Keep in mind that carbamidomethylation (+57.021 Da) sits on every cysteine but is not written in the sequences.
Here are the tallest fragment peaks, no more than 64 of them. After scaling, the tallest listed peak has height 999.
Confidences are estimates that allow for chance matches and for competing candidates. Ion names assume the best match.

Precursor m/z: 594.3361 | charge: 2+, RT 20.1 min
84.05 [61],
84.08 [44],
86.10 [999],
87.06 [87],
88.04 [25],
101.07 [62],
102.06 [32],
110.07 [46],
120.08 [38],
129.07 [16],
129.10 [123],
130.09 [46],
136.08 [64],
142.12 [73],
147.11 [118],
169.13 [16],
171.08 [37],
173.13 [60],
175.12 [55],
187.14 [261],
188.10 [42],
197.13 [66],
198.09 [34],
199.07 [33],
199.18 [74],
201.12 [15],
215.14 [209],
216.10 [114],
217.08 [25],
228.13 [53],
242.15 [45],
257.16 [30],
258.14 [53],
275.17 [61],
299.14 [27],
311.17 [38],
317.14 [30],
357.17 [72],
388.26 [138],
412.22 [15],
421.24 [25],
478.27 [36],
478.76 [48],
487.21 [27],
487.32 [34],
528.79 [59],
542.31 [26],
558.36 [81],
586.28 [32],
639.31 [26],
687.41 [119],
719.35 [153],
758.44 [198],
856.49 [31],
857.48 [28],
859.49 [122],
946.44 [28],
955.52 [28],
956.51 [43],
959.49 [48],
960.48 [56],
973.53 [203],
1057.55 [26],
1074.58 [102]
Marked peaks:
* 147.11 = y1 +K
* 275.17 = y2 +Q
* 388.26 = y3 +L
* 487.32 = y4 +V
* 558.36 = y5 +A
* 687.41 = y6 +E
* 758.44 = y7 +A
* 859.49 = y8 +T
* 973.53 = y9 +N
* 1074.58 = y10 +T
* 215.14 = b2 +IT
* 129.10 = y1-H2O
* 130.09 = y1-NH3
* 257.16 = y2-H2O
* 258.14 = y2-NH3
* 421.24 = y8-H2O^2+
* 955.52 = y9-H2O
* 956.51 = y9-NH3
* 478.27 = y9-H2O^2+
* 478.76 = y9-NH3^2+
* 1057.55 = y10-NH3
* 528.79 = y10-H2O^2+
* 197.13 = b2-H2O
* 311.17 = b3-H2O
* 412.22 = b4-H2O
* 187.14 = a2
* 188.10 = internal-TN-CO
* 198.09 = internal-TN-H2O
* 216.10 = internal-TN
* 242.15 = internal-LQ
* 299.14 = internal-TNT-H2O
* 317.14 = internal-TNT
* 84.05 = immonium E-H2O
* 84.08 = immonium K-NH3
* 86.10 = immonium L/I
* 87.06 = immonium N
* 101.07 = immonium Q
* 102.06 = immonium E
Sequence: ITNTAEAVLQK (0.99)
Modifications: none
Molecular formula: C51H90N14O18
Order not shown by the fragments: none

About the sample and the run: The sample derives from Homo sapiens. Recorded for this sample: run type: fraction series; strain: Hep3B; material: cells; health: hepatocellular carcinoma; method: Q Exactive, data-dependent LC-MS/MS; fraction: fraction 3. Fragmentation type: HCD.